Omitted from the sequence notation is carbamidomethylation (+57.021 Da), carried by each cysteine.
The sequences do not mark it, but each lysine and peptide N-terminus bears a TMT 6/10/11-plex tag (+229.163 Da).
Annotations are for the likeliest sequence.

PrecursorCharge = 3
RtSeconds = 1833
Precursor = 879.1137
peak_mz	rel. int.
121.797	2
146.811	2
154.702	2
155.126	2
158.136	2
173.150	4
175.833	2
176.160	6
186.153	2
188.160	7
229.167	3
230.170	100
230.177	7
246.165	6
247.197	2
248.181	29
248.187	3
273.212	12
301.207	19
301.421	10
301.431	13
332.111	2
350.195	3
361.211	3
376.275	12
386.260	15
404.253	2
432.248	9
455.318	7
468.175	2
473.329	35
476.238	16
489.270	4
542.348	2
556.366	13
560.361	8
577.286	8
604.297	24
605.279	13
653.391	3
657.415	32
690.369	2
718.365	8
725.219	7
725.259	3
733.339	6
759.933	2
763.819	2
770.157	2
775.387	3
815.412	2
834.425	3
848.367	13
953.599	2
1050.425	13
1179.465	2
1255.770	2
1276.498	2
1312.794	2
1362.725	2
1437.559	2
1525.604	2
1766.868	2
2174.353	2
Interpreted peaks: {"376.275": "y1", "473.329": "y2", "560.361": "y3", "657.415": "y4", "556.366": "y6++", "1255.770": "y8", "1312.794": "y9", "301.207": "b1", "432.248": "b2", "489.270": "b3", "604.297": "b4", "733.339": "b5", "848.367": "b6", "1050.425": "b8", "1179.465": "b9", "1437.559": "b13", "455.318": "y2-H2O", "542.348": "y3-H2O", "273.212": "a1", "404.253": "a2", "332.111": "int. EDS", "230.170": "whole tag"}
Possible peptides:
1. AMGDEDSDESGGGSPKPSPK, 0.99
Mods: only the fixed ones
Chemical formula: C101[13C]12H182N25[15N]3O41S
Matched intensity: 60%
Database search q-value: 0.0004
From protein: Disks large-associated protein 4 (Dlgap4, B1AZP2)
Protein positions: 371-390
Precursor neutral mass: 2634.319 Da
Order taken from the database: S7-D8, S10-G11, P15-K16

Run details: The sample derives from Mus musculus. Recorded for this sample: run type: fraction series; material: hippocampus; time: 12 months of age; extract: RIPA-insoluble fraction (8 M urea, 2% SDS); tmt mix: wild type and N40K transgenic; fraction: 33. Enzyme: trypsin. Fragmentation was carried out by HCD, with Q Exactive HF as the instrument.